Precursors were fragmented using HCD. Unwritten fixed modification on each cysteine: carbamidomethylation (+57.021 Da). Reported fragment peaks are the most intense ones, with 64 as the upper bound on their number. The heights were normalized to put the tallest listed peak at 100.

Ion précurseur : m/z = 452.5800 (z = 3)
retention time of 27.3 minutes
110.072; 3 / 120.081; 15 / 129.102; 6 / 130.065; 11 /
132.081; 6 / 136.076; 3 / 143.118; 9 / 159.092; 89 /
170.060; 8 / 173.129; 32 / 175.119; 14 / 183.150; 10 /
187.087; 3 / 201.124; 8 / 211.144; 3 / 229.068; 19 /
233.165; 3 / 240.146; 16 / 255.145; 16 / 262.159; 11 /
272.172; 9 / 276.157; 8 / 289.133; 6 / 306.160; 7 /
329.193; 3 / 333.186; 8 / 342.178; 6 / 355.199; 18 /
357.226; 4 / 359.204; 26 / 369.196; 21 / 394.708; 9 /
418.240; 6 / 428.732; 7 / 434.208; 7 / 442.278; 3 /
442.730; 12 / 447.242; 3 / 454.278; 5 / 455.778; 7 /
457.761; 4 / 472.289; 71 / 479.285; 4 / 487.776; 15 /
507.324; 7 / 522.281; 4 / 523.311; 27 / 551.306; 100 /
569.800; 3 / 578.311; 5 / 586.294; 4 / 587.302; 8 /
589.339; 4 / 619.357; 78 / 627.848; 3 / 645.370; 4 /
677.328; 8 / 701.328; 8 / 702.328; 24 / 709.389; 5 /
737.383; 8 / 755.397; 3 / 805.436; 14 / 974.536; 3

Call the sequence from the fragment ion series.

Precursor m/z 452.5800 at 3+ works out to 1354.718 Da neutral mass.

Series: y; read from: C-terminus; start: water plus a proton (19.018):
y1 175.119: +156.101 = R
y2 272.172: +97.053 = P
y3 359.204: +87.032 = S
y4 472.289: +113.085 = L/I
y5 619.357: +147.068 = F
y6 805.436: +186.079 = W
How far from the last y ion to MH+? 550.29 = a gap (residues unknown)

b ladder, read from the N-terminal end, beginning with a proton (1.007):
b2 201.124: +200.117 = a gap that could be L/I + S, or T + V
b3 357.226: +156.102 = R
b5 551.306: +194.080 = a gap that could be G + H
b6 737.383: +186.077 = W

These singly charged ions give only part of the sequence: [200.117 Da]R[194.080 Da]WFLSPR. L is written for L/I.

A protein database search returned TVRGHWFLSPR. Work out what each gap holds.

TV accounts for the 200.117 gap (calc. 200.116).
GH accounts for the 194.080 gap (calc. 194.080).
The peptide's calculated mass is 1354.726 Da.

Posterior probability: 0.90
Fragment ions:
imm. H: 110.072
imm. F: 120.081
imm. W: 159.092
a2: 173.129
y1: 175.119
b2: 201.124
y2-17: 255.145
y2: 272.172
b5^2: 276.157
y3-17: 342.178
b3: 357.226
y3: 359.204
b6^2: 369.196
y6-17^2: 394.708
b7^2: 442.730
internal WFL: 447.242
y4-18: 454.278
y4: 472.289
a5: 523.311
b5: 551.306
y9-17^2: 569.800
y9^2: 578.311
y5: 619.357
y10^2: 627.848
a6: 709.389
b6: 737.383
y6: 805.436